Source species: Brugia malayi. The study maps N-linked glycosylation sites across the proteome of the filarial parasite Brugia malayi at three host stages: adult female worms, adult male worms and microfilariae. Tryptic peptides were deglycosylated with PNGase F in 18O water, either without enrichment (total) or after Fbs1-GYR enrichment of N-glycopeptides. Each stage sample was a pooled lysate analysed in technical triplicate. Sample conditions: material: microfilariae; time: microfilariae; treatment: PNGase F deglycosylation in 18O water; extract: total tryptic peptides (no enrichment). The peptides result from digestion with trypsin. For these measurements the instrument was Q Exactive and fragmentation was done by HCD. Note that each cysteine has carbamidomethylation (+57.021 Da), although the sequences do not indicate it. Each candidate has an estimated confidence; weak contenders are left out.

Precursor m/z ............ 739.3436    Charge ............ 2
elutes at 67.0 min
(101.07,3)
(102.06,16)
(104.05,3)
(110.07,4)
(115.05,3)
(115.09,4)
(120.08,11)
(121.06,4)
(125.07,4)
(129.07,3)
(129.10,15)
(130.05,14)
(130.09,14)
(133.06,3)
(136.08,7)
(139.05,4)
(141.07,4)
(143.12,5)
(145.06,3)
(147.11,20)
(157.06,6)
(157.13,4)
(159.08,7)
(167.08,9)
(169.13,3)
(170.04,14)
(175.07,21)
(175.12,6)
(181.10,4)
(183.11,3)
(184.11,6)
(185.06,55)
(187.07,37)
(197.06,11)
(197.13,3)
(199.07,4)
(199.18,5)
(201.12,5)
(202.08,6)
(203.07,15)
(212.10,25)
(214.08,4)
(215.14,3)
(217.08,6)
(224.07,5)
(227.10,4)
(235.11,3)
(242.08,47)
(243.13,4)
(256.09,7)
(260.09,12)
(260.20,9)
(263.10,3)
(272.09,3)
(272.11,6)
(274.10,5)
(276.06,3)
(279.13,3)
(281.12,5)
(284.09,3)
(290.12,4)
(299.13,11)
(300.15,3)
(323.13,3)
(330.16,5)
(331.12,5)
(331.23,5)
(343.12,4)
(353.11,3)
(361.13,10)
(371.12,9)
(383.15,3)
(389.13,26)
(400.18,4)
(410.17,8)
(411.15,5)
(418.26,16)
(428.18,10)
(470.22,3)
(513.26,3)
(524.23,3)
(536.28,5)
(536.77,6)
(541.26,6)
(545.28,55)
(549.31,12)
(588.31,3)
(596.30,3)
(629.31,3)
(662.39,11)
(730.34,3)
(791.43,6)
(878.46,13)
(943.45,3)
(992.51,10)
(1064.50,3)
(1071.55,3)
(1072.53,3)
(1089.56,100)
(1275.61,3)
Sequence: DSGEPNSELMSAIK (0.99)
Modifications: none; Bond coverage: 12 of 13; Precursor neutral mass: 1476.673 Da; Stretches of unproven order: D1-S2
Fragment ions: [(1089.56, "y10"), (545.28, "y10 2+"), (185.06, "b2-H2O"), (242.08, "b3-H2O"), (187.07, "int. GE"), (389.13, "b4"), (212.10, "int. PN"), (175.07, "a2"), (147.11, "y1"), (418.26, "y4"), (102.06, "immonium E"), (129.10, "y1-H2O"), (203.07, "b2"), (130.09, "y1-NH3"), (878.46, "y8"), (549.31, "y5"), (260.09, "b3"), (299.13, "int. PNS"), (662.39, "y6"), (428.18, "int. EPNS"), (361.13, "a4"), (992.51, "y9"), (260.20, "y2"), (371.12, "b4-H2O"), (256.09, "int. SGE-H2O"), (159.08, "int. SA"), (217.08, "int. SE"), (272.11, "int. MSA-H2O"), (202.08, "int. NS"), (791.43, "y7"), (536.77, "y10-NH3 2+"), (541.26, "int. PNSEL"), (184.11, "int. PN-CO"), (274.10, "int. SGE"), (331.23, "y3"), (281.12, "int. PNS-H2O"), (536.28, "y10-H2O 2+"), (330.16, "int. SEL"), (331.12, "int. NSE"), (243.13, "int. EL"), (199.07, "int. SE-H2O"), (141.07, "int. SA-H2O"), (290.12, "int. MSA"), (227.10, "int. EP"), (215.14, "int. EL-CO"), (1072.53, "y10-NH3"), (730.34, "prec-H2O 2+"), (1275.61, "y12"), (629.31, "y12-H2O 2+"), (104.05, "immonium M"), (1071.55, "y10-H2O"), (145.06, "int. SG")]